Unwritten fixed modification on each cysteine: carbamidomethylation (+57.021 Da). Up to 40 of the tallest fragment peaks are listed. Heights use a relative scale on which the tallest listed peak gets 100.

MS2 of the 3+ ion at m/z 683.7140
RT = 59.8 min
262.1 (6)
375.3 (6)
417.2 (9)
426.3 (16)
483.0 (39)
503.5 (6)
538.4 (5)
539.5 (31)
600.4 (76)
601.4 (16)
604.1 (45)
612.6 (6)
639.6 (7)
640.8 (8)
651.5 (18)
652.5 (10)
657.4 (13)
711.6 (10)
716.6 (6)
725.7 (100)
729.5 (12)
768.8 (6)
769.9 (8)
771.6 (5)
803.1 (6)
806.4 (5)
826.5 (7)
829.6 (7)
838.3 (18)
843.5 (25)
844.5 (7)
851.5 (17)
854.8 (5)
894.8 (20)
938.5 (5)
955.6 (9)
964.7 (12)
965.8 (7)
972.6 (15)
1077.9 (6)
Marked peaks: 725.7 -> b12^2+, 600.4 -> y6, 604.1 -> b10^2+, 483.0 -> b8^2+, 539.5 -> b9^2+, 843.5 -> y8, 894.8 -> b16^2+, 838.3 -> b15^2+, 651.5 -> b5, 851.5 -> b7, 601.4 -> y6 13C, 426.3 -> b7^2+, 972.6 -> y9, 729.5 -> y7, 964.7 -> b8, 955.6 -> y9-NH3, 965.8 -> b8 13C, 826.5 -> y8-NH3, 844.5 -> y8 13C, 503.5 -> y5, 716.6 -> b12-H2O^2+, 375.3 -> y3, 1077.9 -> b9, 538.4 -> b4
Candidate sequences:
  MRHIISLLLENEPGALSR	firm
Monoisotopic mass: 2048.1201 Da; Cleavages seen: 11 of 17; Order not shown by the fragments: M1-I4, S6-L7, G14-A15, S17-R18

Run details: Digestion: trypsin. Fragments were measured at unit resolution, so match them within 0.5 m/z.